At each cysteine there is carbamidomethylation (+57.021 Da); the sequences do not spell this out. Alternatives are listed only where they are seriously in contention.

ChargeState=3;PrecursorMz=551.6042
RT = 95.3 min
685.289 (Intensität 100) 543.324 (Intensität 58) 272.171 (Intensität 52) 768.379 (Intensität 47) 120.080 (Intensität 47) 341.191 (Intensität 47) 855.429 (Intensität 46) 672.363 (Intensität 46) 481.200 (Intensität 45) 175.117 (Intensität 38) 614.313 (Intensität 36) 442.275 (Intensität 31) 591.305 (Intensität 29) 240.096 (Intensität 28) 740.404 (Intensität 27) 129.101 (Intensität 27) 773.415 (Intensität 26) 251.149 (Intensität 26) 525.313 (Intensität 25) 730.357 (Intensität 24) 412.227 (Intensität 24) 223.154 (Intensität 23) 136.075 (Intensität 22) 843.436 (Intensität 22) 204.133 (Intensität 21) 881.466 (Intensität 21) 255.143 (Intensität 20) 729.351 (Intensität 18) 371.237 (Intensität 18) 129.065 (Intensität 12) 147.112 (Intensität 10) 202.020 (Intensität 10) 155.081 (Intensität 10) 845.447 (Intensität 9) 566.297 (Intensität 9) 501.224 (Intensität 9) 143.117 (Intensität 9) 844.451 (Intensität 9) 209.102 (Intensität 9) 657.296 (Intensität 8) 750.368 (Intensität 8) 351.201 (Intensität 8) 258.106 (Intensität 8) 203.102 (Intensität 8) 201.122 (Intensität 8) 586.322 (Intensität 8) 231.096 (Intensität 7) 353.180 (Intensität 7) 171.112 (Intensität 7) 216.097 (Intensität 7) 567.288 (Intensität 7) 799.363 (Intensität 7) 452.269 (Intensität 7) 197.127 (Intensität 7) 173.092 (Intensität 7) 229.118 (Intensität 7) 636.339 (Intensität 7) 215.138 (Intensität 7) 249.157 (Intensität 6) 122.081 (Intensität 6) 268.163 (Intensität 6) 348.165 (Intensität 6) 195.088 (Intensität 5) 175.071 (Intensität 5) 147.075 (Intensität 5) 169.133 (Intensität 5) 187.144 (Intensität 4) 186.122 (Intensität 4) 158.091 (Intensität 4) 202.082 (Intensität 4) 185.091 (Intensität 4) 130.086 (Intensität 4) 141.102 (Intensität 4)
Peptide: HLDDFGIDSQLAHGK
Reliability: very high, 99%
Modified residues: none
Calculated monoisotopic mass: 1651.7954 Da
Bonds covered: 10 of 14
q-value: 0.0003
Observed mass: 1651.791 Da
Order not shown by the fragments: H1-L2, F5-G6, S9-Q10
Explained peaks: {"120.080": "immonium F", "129.101": "y1-H2O+", "130.086": "y1-NH3+", "147.112": "y1+", "186.122": "y2-H2O+", "204.133": "y2+", "223.154": "a2+", "251.149": "b2+", "341.191": "y3+", "348.165": "b3-H2O+", "412.227": "y4+", "481.200": "b4+", "525.313": "y5+", "636.339": "y6-NH3+", "657.296": "a6+", "685.289": "b6+", "740.404": "y7+", "855.429": "y8+"}

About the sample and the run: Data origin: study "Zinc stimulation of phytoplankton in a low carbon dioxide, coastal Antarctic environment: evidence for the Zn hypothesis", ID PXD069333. Sample conditions: organism: marine phytoplankton community (marine metagenome); material: seawater particulate biomass on GFF filter; setting: coastal Antarctic surface ocean, shipboard incubation. Digestion of the proteins employed trypsin. Analysis was carried out on Orbitrap Fusion.